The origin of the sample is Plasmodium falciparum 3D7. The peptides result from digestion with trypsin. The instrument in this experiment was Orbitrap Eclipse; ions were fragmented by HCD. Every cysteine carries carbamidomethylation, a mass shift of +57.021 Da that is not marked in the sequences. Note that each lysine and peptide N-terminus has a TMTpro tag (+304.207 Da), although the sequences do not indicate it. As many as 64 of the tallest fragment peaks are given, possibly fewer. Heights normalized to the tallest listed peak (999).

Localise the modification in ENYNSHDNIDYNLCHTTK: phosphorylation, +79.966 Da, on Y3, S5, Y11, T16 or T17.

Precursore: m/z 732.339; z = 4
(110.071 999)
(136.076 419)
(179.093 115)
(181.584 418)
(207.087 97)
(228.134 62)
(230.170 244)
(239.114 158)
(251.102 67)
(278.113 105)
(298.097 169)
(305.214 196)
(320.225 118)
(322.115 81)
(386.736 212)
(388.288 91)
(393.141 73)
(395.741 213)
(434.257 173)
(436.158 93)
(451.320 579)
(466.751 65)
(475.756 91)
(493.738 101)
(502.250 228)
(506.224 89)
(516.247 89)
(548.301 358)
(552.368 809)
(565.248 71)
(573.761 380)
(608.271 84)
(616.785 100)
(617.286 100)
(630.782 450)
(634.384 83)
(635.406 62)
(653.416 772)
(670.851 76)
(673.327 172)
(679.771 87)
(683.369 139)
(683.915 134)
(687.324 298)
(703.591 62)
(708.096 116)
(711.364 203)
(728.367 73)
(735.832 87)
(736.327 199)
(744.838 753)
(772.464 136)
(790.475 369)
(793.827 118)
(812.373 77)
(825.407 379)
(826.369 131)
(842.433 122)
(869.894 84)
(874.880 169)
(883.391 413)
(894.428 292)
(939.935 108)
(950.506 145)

Site: S5. Peptide: ENYNS[Phospho]HDNIDYNLCHTTK. b3 at 711.364 and b4 at 825.407 can be explained by S5 but not by Y3. y8 2+ at 670.851, b8 2+ at 679.771 and b10 2+ at 793.827 can be matched with the modification on S5, but not with it on Y11. y4 2+ at 395.741, y3 at 653.416 and y4 at 790.475: consistent with S5, not with T16.

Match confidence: 99%
Assigned peaks: 110.071 is imm(H) | 552.368 is y2 | 653.416 is y3 | 744.838 is b10-H3PO4 2+ | 451.320 is y1 | 630.782 is b8-H3PO4 2+ | 136.076 is imm(Y) | 883.391 is b12-H3PO4 2+ | 573.761 is b7-H3PO4 2+ | 825.407 is b4 | 790.475 is y4 | 548.301 is b2 | 687.324 is b9-H3PO4 2+ | 894.428 is b5-H3PO4 | 395.741 is y4 2+ | 386.736 is y4-H2O 2+ | 711.364 is b3 | 305.214 is cleaved tag | 434.257 is b1 | 298.097 is int(CH) | 239.114 is int(HT) | 950.506 is y5 | 683.369 is a3 | 772.464 is y4-H2O | 826.369 is b11-H3PO4 2+ | 793.827 is b10 2+ | 939.935 is b13-H3PO4 2+ | 278.113 is int(NY) | 475.756 is y5 2+ | 516.247 is b6-H3PO4 2+ | 506.224 is int(NIDY) | 679.771 is b8 2+ | 670.851 is y8 2+ | 728.367 is y9 2+ | 393.141 is int(DYN) | 466.751 is y5-H2O 2+ | 228.134 is int(NI) | 635.406 is y3-H2O